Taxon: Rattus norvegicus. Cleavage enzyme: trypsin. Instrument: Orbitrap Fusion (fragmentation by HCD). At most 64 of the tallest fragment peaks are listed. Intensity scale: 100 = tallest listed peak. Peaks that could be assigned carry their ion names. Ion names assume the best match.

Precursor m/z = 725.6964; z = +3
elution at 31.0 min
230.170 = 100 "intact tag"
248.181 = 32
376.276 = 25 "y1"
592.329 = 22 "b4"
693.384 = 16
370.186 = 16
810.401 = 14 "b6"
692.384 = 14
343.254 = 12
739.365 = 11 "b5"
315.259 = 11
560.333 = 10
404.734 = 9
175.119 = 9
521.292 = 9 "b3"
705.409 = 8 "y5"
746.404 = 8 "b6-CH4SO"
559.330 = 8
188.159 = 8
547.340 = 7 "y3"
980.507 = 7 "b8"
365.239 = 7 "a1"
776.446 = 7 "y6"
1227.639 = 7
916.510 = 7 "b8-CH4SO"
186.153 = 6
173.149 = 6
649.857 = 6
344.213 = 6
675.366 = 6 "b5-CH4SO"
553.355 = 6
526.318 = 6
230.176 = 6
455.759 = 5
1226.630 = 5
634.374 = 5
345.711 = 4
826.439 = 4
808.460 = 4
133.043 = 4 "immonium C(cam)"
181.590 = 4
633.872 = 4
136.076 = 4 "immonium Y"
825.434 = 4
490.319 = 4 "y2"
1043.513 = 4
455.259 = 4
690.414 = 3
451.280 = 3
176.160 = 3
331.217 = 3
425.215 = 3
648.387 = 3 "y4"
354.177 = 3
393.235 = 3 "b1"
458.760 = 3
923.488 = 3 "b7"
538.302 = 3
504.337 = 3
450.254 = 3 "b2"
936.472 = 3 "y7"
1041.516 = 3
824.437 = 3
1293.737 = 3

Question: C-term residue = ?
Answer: Lysine [K].

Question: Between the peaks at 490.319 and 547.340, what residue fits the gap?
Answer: Observed difference: 57.021. Matching residue: glycine (G). Residue mass: 57.021.

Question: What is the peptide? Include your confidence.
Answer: [TMT6plex]-YGAAM[Oxidation]ALGVC[Carbamidomethyl]C[Carbamidomethyl]AGTGNK[TMT6plex] [0.99]

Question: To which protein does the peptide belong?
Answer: 26S proteasome non-ATPase regulatory subunit 1 (Psmd1, O88761), residues 650 to 666.

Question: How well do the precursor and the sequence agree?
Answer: The mass error is -0.7 ppm, as the calculated m/z is 725.6969.